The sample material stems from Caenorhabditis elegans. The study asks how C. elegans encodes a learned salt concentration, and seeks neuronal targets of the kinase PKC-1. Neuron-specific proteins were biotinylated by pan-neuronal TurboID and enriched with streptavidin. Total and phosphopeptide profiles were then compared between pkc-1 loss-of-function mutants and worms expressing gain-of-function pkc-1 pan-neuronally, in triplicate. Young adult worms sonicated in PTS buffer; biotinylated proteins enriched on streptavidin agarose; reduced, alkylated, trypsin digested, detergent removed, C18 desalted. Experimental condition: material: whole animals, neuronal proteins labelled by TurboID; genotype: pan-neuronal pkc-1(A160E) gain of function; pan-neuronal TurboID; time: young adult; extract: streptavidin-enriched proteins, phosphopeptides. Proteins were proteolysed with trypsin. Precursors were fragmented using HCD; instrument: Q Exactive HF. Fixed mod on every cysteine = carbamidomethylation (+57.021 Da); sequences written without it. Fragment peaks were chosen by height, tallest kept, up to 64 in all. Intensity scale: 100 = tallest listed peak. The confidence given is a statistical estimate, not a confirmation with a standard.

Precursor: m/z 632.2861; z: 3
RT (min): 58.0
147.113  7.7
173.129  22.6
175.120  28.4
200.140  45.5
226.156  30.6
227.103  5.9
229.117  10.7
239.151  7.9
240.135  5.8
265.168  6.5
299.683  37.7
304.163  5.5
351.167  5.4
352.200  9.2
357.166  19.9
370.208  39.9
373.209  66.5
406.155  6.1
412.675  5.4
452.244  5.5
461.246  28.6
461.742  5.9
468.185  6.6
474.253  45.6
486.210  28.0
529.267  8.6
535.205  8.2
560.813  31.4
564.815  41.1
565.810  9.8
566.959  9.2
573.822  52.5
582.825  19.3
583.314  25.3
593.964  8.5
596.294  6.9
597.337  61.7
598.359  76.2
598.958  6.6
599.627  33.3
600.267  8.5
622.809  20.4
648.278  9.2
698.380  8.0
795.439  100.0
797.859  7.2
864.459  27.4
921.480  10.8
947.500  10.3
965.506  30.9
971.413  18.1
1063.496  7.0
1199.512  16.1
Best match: KREDS(+79.97)DEEIDPKPEK
P(correct): 0.90
Other candidates: none in contention
PTMs: phosphorylation on S5
Molecular formula: C75H124N21O34P
Calculated monoisotopic mass: 1893.8357 Da
Precursor mass error: +0.4 ppm
Explained intensity: 29%
Bonds covered: 6 of 14
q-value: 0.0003
From protein: Nuclear speckle splicing regulatory protein 1 homolog (ccdc-55, Q09252)
Location: 210-224
Organism: Caenorhabditis elegans
Observed mass: 1893.836 Da
Residues whose order the peaks leave open: K1-D4, S5-D6, I9-D10, P11-K12, P13-E14
Fragment assignments:
m/z 147.113: y1
m/z 299.683: y5 2+
m/z 357.166: b6-H3PO4 2+
m/z 373.209: y3
m/z 406.155: b6 2+
m/z 486.210: b8-H3PO4 2+
m/z 529.267: b4
m/z 535.205: b8 2+
m/z 598.359: y5
m/z 599.627: parent-H3PO4 3+
m/z 600.267: b10-H3PO4 2+
m/z 971.413: b8-H3PO4
m/z 1199.512: b10-H3PO4